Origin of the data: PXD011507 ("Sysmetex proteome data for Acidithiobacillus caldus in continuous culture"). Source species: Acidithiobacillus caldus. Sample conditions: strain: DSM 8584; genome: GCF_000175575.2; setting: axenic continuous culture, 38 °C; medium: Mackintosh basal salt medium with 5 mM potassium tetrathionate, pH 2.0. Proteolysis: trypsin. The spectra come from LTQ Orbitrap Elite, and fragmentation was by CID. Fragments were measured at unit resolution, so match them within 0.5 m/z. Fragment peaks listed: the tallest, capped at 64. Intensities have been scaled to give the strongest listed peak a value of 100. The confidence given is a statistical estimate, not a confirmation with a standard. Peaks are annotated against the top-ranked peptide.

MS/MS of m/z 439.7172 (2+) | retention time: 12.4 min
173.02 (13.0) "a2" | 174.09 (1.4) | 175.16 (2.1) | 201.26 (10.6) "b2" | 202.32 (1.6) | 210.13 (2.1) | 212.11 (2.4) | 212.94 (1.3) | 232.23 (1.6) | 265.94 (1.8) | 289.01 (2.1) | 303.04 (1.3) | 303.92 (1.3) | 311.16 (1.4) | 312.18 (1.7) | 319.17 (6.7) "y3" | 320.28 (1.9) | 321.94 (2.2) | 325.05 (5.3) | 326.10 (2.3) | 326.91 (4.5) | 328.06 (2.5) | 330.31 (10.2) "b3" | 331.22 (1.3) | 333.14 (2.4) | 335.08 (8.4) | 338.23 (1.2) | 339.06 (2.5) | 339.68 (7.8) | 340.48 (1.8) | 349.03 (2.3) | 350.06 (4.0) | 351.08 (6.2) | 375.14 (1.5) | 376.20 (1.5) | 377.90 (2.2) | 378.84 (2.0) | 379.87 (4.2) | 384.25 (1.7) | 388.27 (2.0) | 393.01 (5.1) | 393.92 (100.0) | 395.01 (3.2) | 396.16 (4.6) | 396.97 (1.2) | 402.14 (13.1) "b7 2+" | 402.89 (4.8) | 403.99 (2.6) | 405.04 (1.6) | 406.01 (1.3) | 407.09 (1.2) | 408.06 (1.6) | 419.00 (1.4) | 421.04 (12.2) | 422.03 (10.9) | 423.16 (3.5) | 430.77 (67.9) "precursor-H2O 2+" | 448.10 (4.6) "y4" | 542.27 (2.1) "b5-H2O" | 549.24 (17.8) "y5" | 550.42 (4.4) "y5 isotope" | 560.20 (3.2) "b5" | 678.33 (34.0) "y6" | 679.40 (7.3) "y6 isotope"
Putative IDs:
1) SLETESRG 99%
Mods: none | Elemental formula: C34H59N11O16 | Precursor mass error: +6.5 ppm | Protein's organism: Acidithiobacillus caldus | Precursor neutral mass: 877.420 Da